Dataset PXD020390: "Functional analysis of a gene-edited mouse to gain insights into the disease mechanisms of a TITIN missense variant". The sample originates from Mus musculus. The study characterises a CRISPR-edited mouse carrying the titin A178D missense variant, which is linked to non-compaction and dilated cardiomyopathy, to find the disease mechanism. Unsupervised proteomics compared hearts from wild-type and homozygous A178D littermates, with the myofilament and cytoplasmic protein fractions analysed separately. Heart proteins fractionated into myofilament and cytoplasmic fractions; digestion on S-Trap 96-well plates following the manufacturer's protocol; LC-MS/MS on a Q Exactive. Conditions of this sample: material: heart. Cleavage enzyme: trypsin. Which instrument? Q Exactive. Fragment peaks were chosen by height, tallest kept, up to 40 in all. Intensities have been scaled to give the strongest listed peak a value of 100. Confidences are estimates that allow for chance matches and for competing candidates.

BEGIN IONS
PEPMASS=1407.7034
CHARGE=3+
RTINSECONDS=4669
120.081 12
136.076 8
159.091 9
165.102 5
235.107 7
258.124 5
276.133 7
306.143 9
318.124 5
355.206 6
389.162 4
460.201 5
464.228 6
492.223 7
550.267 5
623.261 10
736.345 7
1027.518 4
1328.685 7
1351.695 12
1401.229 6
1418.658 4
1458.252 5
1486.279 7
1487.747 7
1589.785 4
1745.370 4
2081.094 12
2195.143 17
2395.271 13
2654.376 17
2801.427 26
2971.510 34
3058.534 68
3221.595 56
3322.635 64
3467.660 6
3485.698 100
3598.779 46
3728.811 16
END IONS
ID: YAAWMIYTYSGLFC[Carbamidomethyl]VTVNPYK[Trimethyl]WLPVYNAEVVAAYR (35%)
Assigned peaks:
* 120.081 = immonium F
* 136.076 = immonium Y
* 159.091 = immonium W
* 235.107 = b2
* 258.124 = int(AW)
* 306.143 = b3
* 318.124 = int(WM)
* 389.162 = int(AWM)
* 460.201 = int(AAWM)
* 464.228 = a4
* 492.223 = b4
* 623.261 = b5
* 736.345 = b6
* 1351.695 = y12
* 1401.229 = y23++
* 1486.279 = y25++
* 2081.094 = y17
* 2195.143 = y18
* 2395.271 = y20
* 2654.376 = y22
* 2801.427 = y23
* 2971.510 = y25
* 3058.534 = y26
* 3221.595 = y27
* 3322.635 = y28
* 3467.660 = y29-H2O
* 3485.698 = y29
* 3598.779 = y30